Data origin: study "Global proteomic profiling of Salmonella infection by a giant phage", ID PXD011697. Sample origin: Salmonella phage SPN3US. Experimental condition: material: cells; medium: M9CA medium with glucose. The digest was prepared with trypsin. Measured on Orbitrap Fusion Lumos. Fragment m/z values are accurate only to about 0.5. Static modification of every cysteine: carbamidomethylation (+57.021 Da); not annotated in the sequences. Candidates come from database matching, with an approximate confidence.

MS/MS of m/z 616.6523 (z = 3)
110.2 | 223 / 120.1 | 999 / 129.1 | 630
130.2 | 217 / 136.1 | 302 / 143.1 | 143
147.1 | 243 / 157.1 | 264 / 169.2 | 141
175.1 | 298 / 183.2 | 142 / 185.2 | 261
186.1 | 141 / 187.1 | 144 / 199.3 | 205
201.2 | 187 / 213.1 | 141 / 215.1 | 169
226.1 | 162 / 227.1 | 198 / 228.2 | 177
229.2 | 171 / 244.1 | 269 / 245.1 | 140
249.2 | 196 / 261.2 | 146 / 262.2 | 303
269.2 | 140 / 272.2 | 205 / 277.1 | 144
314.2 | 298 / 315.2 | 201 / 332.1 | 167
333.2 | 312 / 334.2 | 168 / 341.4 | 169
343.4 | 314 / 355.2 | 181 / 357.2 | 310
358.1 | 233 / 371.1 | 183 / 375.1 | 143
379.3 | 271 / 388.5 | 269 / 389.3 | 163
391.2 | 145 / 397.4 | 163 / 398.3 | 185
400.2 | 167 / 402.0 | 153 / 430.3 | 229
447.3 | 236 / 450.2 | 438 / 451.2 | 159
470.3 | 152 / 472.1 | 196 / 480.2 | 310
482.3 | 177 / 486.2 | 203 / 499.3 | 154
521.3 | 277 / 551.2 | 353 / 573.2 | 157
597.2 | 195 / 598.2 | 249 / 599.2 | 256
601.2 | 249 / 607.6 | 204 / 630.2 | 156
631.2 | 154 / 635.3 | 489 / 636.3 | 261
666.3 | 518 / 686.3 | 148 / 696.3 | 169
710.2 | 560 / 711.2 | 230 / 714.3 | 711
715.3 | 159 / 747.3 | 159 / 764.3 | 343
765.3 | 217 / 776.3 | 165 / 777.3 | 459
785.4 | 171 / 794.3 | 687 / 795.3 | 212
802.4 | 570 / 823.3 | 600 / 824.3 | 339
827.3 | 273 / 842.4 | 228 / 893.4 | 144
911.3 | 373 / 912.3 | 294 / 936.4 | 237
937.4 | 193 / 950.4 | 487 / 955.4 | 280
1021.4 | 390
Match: LDKDQ[Deamidated]LIAGVQDAFADK (0.98)
Chemical formula: C81H130N20O29; Monoisotopic mass: 1846.9313 Da; Mass error: +2.1 ppm; Explained intensity: 34%; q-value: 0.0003; Order taken from the database: L1-K3
Assigned peaks: 120.1 (immonium F), 129.1 (y1-H2O), 147.1 (y1), 244.1 (y2-H2O), 262.2 (y2), 333.2 (y3), 357.2 (b3), 447.3 (y8 2+), 450.2 (b8 2+), 472.1 (b4), 480.2 (y4), 551.2 (y5), 601.2 (b5), 666.3 (y6), 686.3 (a6), 696.3 (b6-H2O), 714.3 (b6), 715.3 (b6 13C), 776.3 (y7-H2O), 794.3 (y7), 795.3 (y7 13C), 827.3 (b7), 893.4 (y8), 950.4 (y9), 1021.4 (y10)